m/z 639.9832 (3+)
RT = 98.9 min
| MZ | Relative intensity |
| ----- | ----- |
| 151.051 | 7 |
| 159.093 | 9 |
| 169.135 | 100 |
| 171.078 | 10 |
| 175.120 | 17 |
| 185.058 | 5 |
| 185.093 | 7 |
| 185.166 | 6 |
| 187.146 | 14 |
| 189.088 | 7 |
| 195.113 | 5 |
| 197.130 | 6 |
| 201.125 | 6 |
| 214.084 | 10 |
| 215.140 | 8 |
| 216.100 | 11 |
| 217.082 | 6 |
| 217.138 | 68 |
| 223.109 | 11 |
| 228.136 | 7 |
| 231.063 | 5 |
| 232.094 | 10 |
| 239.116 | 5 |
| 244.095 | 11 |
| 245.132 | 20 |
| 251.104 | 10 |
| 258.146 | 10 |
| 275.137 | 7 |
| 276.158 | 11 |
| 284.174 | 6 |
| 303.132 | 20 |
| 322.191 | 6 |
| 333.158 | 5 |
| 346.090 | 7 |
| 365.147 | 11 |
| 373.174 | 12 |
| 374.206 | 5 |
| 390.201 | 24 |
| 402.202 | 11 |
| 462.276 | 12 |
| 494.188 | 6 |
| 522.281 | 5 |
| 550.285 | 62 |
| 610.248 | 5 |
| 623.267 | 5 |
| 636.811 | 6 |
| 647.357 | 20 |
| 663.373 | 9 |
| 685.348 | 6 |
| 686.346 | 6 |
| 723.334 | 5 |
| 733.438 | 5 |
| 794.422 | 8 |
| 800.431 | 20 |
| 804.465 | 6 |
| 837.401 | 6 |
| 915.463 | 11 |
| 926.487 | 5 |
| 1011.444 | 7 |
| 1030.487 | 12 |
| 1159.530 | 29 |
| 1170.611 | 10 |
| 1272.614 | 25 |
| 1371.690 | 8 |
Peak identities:
  175.120 y1 +R
  550.285 y4 +PFM
  663.373 y5 +I
  800.431 y6 +H
  915.463 y7 +D
  1030.487 y8 +D
  1159.530 y9 +E
  1272.614 y10 +I
  636.811 y10++
  1371.690 y11 +V
  686.346 y11++
  837.401 y15++
  245.132 b2 +LM
  217.138 a2
  214.084 int(SSG-H2O)
  216.100 int(SGA)
  228.136 int(GAV)
  232.094 int(SSG)
  303.132 int(SSGA)
Putative IDs:
- LMSSGAVIEDDHIPFMR: almost certain
Mods: none | Formula: C83H132N22O26S2 | Cleavages seen: 10 of 16 | Protein: Glutaminyl-peptide cyclotransferase (A0A8R2GA92) | Measured neutral mass: 1916.928 Da | Residues whose order the peaks leave open: L1-M2, S3-A6, P14-M16

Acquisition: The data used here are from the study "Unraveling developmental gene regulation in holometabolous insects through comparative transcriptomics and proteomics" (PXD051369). Species sampled: Bombyx mori. Peptides were produced with trypsin as the protease. MS/MS on Orbitrap Exploris 480, fragmentation by HCD.